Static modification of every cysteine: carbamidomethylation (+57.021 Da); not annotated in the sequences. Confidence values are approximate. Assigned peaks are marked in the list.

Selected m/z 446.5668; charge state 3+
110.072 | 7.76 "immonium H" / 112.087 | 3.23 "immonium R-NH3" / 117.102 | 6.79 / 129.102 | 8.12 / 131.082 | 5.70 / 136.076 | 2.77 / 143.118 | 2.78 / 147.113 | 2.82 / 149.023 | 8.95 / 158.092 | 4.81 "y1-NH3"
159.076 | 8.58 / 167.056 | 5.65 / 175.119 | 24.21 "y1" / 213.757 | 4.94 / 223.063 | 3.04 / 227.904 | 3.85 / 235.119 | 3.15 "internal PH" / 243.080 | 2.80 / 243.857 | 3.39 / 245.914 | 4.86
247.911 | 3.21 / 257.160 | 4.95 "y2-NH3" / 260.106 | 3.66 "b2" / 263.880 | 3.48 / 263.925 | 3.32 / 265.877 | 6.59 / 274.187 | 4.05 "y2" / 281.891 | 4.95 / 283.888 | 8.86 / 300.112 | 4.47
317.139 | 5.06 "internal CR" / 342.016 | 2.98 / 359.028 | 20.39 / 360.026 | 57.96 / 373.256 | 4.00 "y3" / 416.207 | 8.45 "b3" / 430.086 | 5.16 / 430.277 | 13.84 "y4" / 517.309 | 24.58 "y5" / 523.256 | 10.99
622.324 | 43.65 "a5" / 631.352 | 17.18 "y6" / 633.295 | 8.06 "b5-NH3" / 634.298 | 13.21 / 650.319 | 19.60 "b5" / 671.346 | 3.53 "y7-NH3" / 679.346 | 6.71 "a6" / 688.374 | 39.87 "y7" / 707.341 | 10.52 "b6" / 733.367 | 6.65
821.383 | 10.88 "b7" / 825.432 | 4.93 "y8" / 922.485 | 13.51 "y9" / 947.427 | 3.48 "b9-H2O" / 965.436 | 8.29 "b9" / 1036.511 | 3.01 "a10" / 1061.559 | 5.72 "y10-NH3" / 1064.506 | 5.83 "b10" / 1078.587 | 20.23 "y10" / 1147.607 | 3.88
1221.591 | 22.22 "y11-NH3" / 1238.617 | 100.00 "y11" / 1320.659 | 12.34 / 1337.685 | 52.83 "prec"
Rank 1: VCRPHGNSGVVR
How sure: 99%
PTMs: only the fixed ones; Chemical formula: C54H92N22O16S; Calculated monoisotopic mass: 1336.6782 Da; Precursor error: +0.2 ppm; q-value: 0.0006

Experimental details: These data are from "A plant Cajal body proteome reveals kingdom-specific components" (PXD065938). In terms of species, the sample is from Nicotiana benthamiana. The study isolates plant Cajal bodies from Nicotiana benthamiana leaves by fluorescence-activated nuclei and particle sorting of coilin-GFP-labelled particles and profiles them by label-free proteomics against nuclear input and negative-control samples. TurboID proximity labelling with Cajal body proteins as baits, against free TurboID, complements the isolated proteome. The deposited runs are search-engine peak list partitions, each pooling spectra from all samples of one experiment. Sample details: material: leaf; extract: streptavidin-enriched biotinylated proteins; treatment: biotin labelling; method: Q Exactive HF, top7; pooled peak list. The protein sample was treated with trypsin for digestion. Fragments with a clear isotope pattern were recalculated as singly charged ions.